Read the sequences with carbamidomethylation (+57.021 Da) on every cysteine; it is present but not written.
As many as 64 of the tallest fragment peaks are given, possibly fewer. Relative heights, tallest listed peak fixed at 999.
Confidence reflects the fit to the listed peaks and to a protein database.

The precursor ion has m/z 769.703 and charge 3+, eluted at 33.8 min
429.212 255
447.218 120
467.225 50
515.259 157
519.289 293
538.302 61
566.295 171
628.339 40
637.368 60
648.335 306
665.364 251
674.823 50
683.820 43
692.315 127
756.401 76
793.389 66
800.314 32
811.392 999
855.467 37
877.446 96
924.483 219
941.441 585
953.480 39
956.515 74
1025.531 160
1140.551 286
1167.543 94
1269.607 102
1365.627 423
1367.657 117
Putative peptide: PPTGNVVM(ox)EPEDTLYEGSISR - 0.99
Modifications: oxidation on M8
Theoretical neutral mass: 2306.0736 Da
Intensity explained: 72%
Precursor neutral mass: 2306.087 Da
Termini: one end was not made by the enzyme
Identified fragments:
429.212 255 unassigned
447.218 120 unassigned
467.225 50 b5
515.259 157 unassigned
519.289 293 y5
538.302 61 a6
566.295 171 b6
628.339 40 unassigned
637.368 60 a7
648.335 306 y6
665.364 251 b7
674.823 50 y12-18^2+
683.820 43 y12^2+
692.315 127 unassigned
756.401 76 unassigned
793.389 66 y7-18
800.314 32 unassigned
811.392 999 y7
855.467 37 unassigned
877.446 96 b9-64
924.483 219 y8
941.441 585 b9
953.480 39 unassigned
956.515 74 unassigned
1025.531 160 y9
1140.551 286 y10
1167.543 94 b11
1269.607 102 y11
1365.627 423 unassigned
1367.657 117 unassigned

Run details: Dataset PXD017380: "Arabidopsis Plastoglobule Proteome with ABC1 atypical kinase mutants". The sample material stems from Arabidopsis thaliana. Conditions of this sample: strain: Col-0; time: 2.5 weeks growth; medium: soil, 16 hour photoperiod. The protease here was trypsin. Source instrument: Q Exactive.